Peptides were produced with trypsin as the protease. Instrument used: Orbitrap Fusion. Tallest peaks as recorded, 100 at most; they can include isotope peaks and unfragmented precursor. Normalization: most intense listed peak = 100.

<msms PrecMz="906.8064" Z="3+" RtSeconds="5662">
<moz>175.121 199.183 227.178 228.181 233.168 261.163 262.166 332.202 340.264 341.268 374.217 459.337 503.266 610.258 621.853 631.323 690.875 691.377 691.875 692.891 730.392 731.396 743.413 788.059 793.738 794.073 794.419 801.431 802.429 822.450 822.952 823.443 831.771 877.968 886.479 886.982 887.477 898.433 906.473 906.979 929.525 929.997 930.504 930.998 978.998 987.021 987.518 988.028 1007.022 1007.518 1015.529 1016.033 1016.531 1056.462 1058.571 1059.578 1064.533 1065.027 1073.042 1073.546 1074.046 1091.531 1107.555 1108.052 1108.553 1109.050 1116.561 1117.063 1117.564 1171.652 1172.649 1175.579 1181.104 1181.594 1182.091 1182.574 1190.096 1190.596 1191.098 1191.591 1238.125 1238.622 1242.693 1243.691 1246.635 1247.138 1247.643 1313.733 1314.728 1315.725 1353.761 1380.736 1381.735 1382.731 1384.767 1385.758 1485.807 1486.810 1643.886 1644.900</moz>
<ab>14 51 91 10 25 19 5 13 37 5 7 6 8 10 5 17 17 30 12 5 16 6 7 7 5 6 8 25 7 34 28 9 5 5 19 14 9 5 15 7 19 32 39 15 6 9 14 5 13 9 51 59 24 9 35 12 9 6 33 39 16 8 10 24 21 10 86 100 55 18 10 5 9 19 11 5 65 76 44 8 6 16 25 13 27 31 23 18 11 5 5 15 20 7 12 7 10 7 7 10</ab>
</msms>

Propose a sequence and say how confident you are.
LLLFSDGNSQGTTAAAIEKAVQEAQR
Match probability: 99%

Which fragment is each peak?
y1 175.121 | y3 374.217 | y4 503.266 | y5 631.323 | y6 730.392 | y7 801.431 | y8 929.525 | y9 1058.571 | y10 1171.652 | y11 1242.693 | y11(2+) 621.853 | y12 1313.733 | y13 1384.767 | y13(2+) 692.891 | y14 1485.807 | y14(2+) 743.413 | y16 1643.886 | y16(2+) 822.450 | y17(2+) 886.479 | y18(2+) 929.997 | y19(2+) 987.021 | y20(2+) 1015.529 | y21(2+) 1073.042 | y22(2+) 1116.561 | y23(2+) 1190.096 | y24(2+) 1246.635 | b2 227.178 | b3 340.264 | y17-NH3(2+) 877.968 | y20-NH3(2+) 1007.022 | y21-NH3(2+) 1064.533 | y22-H2O(2+) 1107.555 | y22-NH3(2+) 1108.052 | y23-NH3(2+) 1181.594 | y24-NH3(2+) 1238.125 | a2 199.183 | internal LF-CO 233.168 | internal LF 261.163 | b2+i 228.181 | internal LF+i 262.166 | b3+i 341.268 | y6+i 731.396 | y7+i 802.429 | y16(2+)+i 822.952 | y17(2+)+i 886.982 | y17(2+)+2i 887.477 | y18(2+)+i 930.504 | y18(2+)+2i 930.998 | y19(2+)+i 987.518 | y19(2+)+2i 988.028 | y20-NH3(2+)+i 1007.518 | y20(2+)+i 1016.033 | y20(2+)+2i 1016.531 | y9+i 1059.578 | y21-NH3(2+)+i 1065.027 | y21(2+)+i 1073.546 | y21(2+)+2i 1074.046 | y22-NH3(2+)+i 1108.553 | y22-NH3(2+)+2i 1109.050 | y22(2+)+i 1117.063 | y22(2+)+2i 1117.564 | y10+i 1172.649 | y23-NH3(2+)+i 1182.091 | y23(2+)+i 1190.596 | y23(2+)+2i 1191.098 | y23(2+)+3i 1191.591 | y24-NH3(2+)+i 1238.622 | y11+i 1243.691 | y24(2+)+i 1247.138 | y24(2+)+2i 1247.643 | y12+i 1314.728 | y12+2i 1315.725 | y14+i 1486.810 | y16+i 1644.900

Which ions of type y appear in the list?
y1, y3, y4, y5, y6, y7, y8, y9, y10, y11, y12, y13, y14, y16, y17, y18, y19, y20, y21, y22, y23 and y24.